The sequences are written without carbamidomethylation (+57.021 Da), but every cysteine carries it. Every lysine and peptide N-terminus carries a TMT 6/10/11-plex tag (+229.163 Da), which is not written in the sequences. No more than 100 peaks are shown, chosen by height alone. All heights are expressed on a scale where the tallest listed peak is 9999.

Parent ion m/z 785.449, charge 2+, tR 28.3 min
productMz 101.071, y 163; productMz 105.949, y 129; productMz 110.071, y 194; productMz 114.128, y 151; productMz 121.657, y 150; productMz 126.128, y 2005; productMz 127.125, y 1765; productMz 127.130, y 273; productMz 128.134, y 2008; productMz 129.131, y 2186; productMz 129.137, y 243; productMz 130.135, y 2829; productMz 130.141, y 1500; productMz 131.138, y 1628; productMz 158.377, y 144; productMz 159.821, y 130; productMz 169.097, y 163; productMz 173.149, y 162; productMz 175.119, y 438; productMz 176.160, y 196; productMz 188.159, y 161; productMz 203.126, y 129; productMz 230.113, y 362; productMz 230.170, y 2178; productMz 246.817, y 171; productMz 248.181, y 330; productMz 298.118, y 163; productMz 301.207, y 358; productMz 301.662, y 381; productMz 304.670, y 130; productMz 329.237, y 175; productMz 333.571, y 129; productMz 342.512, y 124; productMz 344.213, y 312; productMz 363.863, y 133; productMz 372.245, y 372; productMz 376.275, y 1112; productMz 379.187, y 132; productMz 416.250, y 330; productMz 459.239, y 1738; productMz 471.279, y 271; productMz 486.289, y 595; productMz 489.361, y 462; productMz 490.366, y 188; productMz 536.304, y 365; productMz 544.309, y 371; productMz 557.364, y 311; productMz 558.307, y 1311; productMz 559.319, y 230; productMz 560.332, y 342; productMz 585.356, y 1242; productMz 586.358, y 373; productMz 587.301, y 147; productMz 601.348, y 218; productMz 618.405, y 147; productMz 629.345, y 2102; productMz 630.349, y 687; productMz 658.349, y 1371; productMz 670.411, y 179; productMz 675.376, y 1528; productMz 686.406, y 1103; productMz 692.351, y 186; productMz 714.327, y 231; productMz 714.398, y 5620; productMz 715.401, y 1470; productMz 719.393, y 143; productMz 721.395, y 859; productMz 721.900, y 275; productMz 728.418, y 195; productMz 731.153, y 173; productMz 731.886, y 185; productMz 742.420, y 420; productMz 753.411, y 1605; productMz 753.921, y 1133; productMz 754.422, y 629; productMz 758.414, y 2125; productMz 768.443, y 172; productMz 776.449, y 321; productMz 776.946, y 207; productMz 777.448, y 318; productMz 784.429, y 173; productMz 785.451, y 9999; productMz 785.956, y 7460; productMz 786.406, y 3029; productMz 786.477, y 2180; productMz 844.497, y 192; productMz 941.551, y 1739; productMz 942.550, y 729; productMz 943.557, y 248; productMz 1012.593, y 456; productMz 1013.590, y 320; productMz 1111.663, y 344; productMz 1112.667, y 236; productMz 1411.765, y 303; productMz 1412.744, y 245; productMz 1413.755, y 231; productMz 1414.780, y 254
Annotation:
y1 +K: 376.275
y2 +L: 489.361
y3 +E: 618.405
y5 +PE: 844.497
y6 +P: 941.551
y6 2+: 471.279
y7 +A: 1012.593
y8 +V: 1111.663
b1 +N: 344.213
b2 +D: 459.239
b3 +V: 558.307
b4 +A: 629.345
a4: 601.348
parent-H2O 2+: 776.449
parent 2+: 785.451
tag ion: 230.170
reporter ion: 126.128
reporter ion: 127.125
reporter ion: 127.130
reporter ion: 128.134
reporter ion: 129.131
reporter ion: 129.137
reporter ion: 130.135
reporter ion: 130.141
reporter ion: 131.138
y2 isotope: 490.366
b4 isotope: 630.349
parent-H2O 2+ isotope: 776.946
parent-H2O 2+ 2nd isotope: 777.448
parent 2+ isotope: 785.956
y6 isotope: 942.550
y6 2nd isotope: 943.557
y7 isotope: 1013.590
y8 isotope: 1112.667
Rank 1: NDVAPPEELK - confident
Molecular formula: C64[13C]8H118N14[15N]2O22; Share of listed intensity explained: 57%; Bond coverage: 8 of 9; Source protein: ABC transporter substrate-binding protein (DQK91_01310, A0A6P1ZM45); Location: 292-301; Observed mass: 1568.883 Da; Residues whose order the peaks leave open: P6-E7

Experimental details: Taxonomy: Oceanidesulfovibrio marinus. Proteolysis was carried out with trypsin. Mass spectrometer: Q Exactive Plus. Fragmentation method: HCD.